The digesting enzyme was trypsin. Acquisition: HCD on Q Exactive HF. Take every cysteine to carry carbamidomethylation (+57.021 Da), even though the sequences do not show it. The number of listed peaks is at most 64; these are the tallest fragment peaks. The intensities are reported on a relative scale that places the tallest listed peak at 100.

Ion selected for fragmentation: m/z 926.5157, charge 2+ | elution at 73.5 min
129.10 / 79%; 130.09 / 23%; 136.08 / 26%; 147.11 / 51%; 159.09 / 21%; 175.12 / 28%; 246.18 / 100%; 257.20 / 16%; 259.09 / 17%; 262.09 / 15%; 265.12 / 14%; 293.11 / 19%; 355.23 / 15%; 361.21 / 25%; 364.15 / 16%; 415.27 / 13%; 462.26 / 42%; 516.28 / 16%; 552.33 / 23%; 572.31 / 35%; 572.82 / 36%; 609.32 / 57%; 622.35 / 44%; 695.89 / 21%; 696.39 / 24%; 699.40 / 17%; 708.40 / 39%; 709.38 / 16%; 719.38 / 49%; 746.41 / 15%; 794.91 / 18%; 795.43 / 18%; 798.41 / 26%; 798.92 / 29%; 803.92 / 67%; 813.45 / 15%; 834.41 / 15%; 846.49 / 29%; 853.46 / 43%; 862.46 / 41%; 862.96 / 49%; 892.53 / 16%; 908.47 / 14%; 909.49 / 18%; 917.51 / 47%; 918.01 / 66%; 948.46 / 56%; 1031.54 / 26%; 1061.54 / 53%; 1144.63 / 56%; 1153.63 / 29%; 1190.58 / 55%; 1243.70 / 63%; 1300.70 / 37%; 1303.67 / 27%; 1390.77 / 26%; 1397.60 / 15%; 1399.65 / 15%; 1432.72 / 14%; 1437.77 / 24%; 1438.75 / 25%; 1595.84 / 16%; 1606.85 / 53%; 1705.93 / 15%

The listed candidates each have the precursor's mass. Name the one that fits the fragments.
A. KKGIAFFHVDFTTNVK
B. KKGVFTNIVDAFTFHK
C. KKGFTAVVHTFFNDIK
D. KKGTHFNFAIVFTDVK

D: KKGTHFNFAIVFTDVK. The matched b and y ions number 13 for A, 7 for B, 7 for C and 32 for D.

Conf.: 99%
Explained peaks:
* 129.10 = y1-18
* 130.09 = y1-17
* 147.11 = y1
* 246.18 = y2
* 257.20 = b2
* 361.21 = y3
* 364.15 = int(FTD)
* 415.27 = b4
* 462.26 = y4
* 516.28 = b9^2
* 552.33 = b5
* 572.82 = b10^2
* 609.32 = y5
* 622.35 = b11^2
* 695.89 = b12^2
* 696.39 = b12^2 isotope
* 699.40 = b6
* 708.40 = y6
* 719.38 = y12^2
* 746.41 = b13^2
* 794.91 = b14-18^2
* 795.43 = b7-18
* 798.41 = y14^2
* 798.92 = y14^2 isotope
* 803.92 = b14^2
* 813.45 = b7
* 853.46 = b15^2
* 862.46 = y15^2
* 862.96 = y15^2 isotope
* 892.53 = y8
* 917.51 = precursor-18^2
* 918.01 = precursor-17^2
* 1031.54 = b9
* 1144.63 = b10
* 1153.63 = y10
* 1243.70 = b11
* 1300.70 = y11
* 1390.77 = b12
* 1437.77 = y12
* 1595.84 = y14
* 1606.85 = b14
* 1705.93 = b15